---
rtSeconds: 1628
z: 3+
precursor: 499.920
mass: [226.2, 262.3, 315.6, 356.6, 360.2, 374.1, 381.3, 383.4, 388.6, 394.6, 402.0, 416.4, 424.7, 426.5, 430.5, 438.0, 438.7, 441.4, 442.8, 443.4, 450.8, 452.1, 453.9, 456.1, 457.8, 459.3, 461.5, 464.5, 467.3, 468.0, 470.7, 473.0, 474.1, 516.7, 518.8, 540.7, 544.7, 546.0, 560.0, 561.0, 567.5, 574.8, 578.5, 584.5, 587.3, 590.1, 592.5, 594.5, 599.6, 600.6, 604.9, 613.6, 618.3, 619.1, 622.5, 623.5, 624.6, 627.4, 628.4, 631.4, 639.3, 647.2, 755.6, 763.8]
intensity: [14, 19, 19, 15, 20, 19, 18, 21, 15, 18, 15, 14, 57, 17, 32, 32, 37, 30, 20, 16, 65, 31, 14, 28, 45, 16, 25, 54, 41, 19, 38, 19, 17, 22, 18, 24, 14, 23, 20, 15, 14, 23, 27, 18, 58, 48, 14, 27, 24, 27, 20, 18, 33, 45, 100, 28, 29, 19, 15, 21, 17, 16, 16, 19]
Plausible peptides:
  KRPAM[Oxidation]YIGSTDSR (prob. 0.75)
Precursor neutral mass: 1496.738 Da
Assignments:
ion	m/z
y2	262.3
b7^2+	438.7
b8^2+	467.3
b11^2+	619.1
y6	622.5
y6 iso1	623.5

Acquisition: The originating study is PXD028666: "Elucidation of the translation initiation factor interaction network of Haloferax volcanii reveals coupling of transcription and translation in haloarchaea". Taxonomy: Haloferax volcanii. The study maps the protein-protein interaction network of archaeal translation initiation factors and RNA polymerase subunits in Haloferax volcanii. N-terminally His6-tagged baits were overproduced in deletion or wild-type strains, affinity isolated under high salt, and co-isolated proteins identified by LC-MS/MS, with DHFR-overproducing and empty-vector strains as negative controls, in three biological replicates. Sample conditions: material: cytoplasmic extract, nickel affinity eluate; extract: His6-tag co-affinity isolation, tryptic digest. The peptides come from proteins digested with trypsin. These are CID spectra acquired on LTQ Orbitrap Velos. Fragment m/z values are accurate only to about 0.5.